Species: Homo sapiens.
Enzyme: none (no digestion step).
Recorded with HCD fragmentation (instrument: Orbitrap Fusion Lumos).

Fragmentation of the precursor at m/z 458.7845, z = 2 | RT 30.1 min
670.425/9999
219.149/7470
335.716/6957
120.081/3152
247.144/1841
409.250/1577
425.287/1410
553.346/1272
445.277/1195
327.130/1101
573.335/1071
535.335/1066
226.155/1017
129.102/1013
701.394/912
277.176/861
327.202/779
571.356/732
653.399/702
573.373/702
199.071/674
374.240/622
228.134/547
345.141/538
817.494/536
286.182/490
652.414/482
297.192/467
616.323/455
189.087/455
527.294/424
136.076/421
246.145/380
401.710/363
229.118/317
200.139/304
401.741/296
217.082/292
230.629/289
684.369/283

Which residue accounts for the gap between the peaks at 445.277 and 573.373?
Between the peaks lies a gap of 128.096, matching lysine (K), for which the residue mass is 128.095.

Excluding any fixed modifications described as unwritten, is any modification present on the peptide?
No, nothing to report.

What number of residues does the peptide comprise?
Residues: 8.

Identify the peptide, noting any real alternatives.
1. VFPKAKQV: 0.99

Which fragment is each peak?
- 670.425: y6
- 219.149: a2
- 335.716: y6++
- 120.081: F immonium
- 247.144: b2
- 409.250: y7++
- 425.287: int(PKAK)
- 553.346: int(PKAKQ)
- 445.277: y4
- 226.155: int(PK)
- 327.202: y6-NH3++
- 653.399: y6-NH3
- 573.373: y5
- 374.240: y3
- 228.134: b4-NH3++
- 817.494: y7
- 297.192: int(PKA)
- 246.145: y2
- 229.118: y2-NH3
- 200.139: int(KA)

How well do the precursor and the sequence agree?
Error in ppm: +0.3 (calculated m/z 458.7844).

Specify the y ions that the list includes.
y2, y3, y4, y5, y6 and y7.